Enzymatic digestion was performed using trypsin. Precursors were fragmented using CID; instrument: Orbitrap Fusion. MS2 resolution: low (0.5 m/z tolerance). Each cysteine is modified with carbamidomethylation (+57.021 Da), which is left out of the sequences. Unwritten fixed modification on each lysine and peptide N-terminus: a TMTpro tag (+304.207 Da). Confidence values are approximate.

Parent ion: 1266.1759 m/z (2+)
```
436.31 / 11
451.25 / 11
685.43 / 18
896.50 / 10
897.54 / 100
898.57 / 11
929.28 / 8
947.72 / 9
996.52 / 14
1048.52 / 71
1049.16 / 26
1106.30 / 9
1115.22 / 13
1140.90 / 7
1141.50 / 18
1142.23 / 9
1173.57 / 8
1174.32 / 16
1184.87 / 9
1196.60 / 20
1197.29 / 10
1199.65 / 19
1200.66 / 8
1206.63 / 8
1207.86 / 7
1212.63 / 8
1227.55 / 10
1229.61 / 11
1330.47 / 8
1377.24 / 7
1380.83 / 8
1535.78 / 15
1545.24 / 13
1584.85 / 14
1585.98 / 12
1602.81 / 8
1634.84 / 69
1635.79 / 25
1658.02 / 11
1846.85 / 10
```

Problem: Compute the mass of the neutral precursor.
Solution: First m/z − 1.00728, then × 2: 2530.337 Da.

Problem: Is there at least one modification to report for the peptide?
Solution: None.

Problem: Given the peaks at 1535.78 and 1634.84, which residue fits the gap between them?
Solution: The distance between the peaks is 99.06, which fits the residue mass of valine (V), 99.07.

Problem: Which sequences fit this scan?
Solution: MPPWIYNESLVPDAYK
Confidence: almost certain, 99%

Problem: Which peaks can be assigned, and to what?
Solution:
m/z 451.25: y(1) +K
m/z 685.43: y(3) +AY
m/z 897.54: y(5) +PD
m/z 996.52: y(6) +V
m/z 1196.60: y(8) +SL
m/z 1602.81: y(11) +YNE
m/z 1048.52: y(15)²⁺
m/z 436.31: b(1) +M
m/z 929.28: b(5)
m/z 1206.63: b(7) +YN
m/z 1535.78: b(10) +ESL
m/z 1634.84: b(11) +V
m/z 1846.85: b(13) +PD
m/z 1584.85: y(11)-H2O
m/z 898.57: y(5) M+1
m/z 1585.98: y(11)-H2O M+1
m/z 1635.79: b(11) M+1